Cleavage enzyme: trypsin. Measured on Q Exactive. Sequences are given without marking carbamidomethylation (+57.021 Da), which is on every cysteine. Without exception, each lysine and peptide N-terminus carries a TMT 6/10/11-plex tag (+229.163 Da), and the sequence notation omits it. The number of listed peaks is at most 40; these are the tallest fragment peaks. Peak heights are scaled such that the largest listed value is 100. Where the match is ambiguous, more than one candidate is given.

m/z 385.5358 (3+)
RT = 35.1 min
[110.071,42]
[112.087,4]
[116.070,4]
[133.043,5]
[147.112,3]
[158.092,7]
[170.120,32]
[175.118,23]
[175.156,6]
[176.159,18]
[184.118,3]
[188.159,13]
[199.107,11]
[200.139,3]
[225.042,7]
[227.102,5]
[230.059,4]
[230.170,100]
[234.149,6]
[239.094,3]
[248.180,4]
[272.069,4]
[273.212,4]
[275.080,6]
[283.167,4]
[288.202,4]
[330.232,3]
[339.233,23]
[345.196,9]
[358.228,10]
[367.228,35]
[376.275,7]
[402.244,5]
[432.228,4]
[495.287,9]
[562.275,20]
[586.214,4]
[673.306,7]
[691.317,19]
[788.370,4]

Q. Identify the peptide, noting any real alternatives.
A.
1. HPECNLR - 99%

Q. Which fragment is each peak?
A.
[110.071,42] [imm. H]
[112.087,4] [imm. R-NH3]
[116.070,4] [none]
[133.043,5] [imm. C(cam)]
[147.112,3] [none]
[158.092,7] [y(1)-NH3+]
[170.120,32] [none]
[175.118,23] [y(1)+]
[175.156,6] [none]
[176.159,18] [none]
[184.118,3] [b(1)++]
[188.159,13] [none]
[199.107,11] [none]
[200.139,3] [none]
[225.042,7] [none]
[227.102,5] [none]
[230.059,4] [none]
[230.170,100] [whole tag]
[234.149,6] [none]
[239.094,3] [none]
[248.180,4] [none]
[272.069,4] [none]
[273.212,4] [none]
[275.080,6] [none]
[283.167,4] [none]
[288.202,4] [y(2)+]
[330.232,3] [none]
[339.233,23] [a(1)+]
[345.196,9] [none]
[358.228,10] [none]
[367.228,35] [b(1)+]
[376.275,7] [none]
[402.244,5] [y(3)+]
[432.228,4] [none]
[495.287,9] [none]
[562.275,20] [y(4)+]
[586.214,4] [none]
[673.306,7] [y(5)-H2O+]
[691.317,19] [y(5)+]
[788.370,4] [y(6)+]

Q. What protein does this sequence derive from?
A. NACHT, LRR and PYD domains-containing protein 2 (NLRP2, Q9NX02), residues 780 to 786.

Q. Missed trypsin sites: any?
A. Missed sites: 0.

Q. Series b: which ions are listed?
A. b1.

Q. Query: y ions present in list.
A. y1, y2, y3, y4, y5 and y6.